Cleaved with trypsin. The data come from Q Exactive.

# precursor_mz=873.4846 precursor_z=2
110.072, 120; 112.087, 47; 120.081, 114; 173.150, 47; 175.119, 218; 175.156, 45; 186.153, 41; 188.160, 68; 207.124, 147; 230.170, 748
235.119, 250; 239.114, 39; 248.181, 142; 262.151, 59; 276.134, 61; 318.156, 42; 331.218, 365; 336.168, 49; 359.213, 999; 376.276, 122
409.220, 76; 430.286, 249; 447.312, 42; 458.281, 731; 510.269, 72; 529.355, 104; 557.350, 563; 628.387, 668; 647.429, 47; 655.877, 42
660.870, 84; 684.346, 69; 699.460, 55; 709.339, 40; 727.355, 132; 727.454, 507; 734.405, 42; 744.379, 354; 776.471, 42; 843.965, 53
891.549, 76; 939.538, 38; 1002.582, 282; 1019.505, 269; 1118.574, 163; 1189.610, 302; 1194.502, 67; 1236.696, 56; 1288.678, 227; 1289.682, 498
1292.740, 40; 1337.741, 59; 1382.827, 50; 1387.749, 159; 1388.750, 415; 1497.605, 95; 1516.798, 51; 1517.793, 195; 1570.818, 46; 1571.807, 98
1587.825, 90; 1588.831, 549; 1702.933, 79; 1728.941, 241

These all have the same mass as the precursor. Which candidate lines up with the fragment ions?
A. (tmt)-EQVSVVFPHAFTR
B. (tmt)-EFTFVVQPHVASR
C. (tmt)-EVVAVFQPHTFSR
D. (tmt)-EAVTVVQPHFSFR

Answer: C
Matched fragment ions of the b and y series: 3 for A, 4 for B, 18 for C and 5 for D.

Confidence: confident, 99%
Peak annotations: b1 359.213, tag ion 230.170, b2 458.281, b4 628.387, b3 557.350, b5 727.454, a1 331.218, y6 744.379, y10 1189.610, b7 1002.582, y8 1019.505, internal PH 235.119, a2 430.286, y11 1288.678, y1 175.119, y9 1118.574, y12 1387.749, internal PH-CO 207.124, y6-NH3 727.355, immonium H 110.072, immonium F 120.081, a3 529.355, y3 409.220, y4 510.269, internal FQ 276.134, y2 262.151, b10 1337.741, b9 1236.696, a5 699.460, internal PHT 336.168, immonium R-NH3 112.087, internal PHT-H2O 318.156, internal HT 239.114